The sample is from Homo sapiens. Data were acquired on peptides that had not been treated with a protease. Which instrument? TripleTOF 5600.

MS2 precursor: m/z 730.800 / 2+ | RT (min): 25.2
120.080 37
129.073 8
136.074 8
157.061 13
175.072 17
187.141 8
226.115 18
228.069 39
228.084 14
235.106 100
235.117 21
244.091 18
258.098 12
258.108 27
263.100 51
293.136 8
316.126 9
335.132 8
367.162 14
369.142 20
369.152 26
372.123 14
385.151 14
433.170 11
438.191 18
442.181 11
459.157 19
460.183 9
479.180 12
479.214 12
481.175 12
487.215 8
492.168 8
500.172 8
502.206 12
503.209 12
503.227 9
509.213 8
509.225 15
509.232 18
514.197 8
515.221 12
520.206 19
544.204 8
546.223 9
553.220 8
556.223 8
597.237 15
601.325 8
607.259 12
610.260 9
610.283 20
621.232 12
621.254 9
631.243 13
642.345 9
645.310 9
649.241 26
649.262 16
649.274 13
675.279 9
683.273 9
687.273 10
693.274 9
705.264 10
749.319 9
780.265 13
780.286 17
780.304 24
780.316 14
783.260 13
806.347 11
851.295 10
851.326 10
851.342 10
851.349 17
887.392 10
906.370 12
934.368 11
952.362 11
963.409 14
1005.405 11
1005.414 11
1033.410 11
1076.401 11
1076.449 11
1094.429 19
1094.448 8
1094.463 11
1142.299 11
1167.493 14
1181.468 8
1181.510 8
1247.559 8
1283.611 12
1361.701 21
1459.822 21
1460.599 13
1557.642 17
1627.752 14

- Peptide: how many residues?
  It contains 14 residues.

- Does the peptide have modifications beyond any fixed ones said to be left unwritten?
  Negative.

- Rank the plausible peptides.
    DFEQEMATAASSSS (confident, 99%)

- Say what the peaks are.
  a2 at 235.11, b2 at 263.10, immonium F at 120.08, b5 at 649.24, b4 at 520.21, y5 at 438.19, y2-H2O at 175.07, b6 at 780.29, y6 at 509.23, b5-H2O at 631.24, precursor at 1460.60, b4-H2O at 502.21, int EMAT at 433.17, b10-H2O at 1076.45, b8 at 952.36, b9-H2O at 1005.41, b8-H2O at 934.37, b7 at 851.33, a5 at 621.25, y7 at 610.26, int QEMA at 460.18, b11 at 1181.47, b10 at 1094.45

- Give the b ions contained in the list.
  b2, b4, b5, b6, b7, b8, b10 and b11.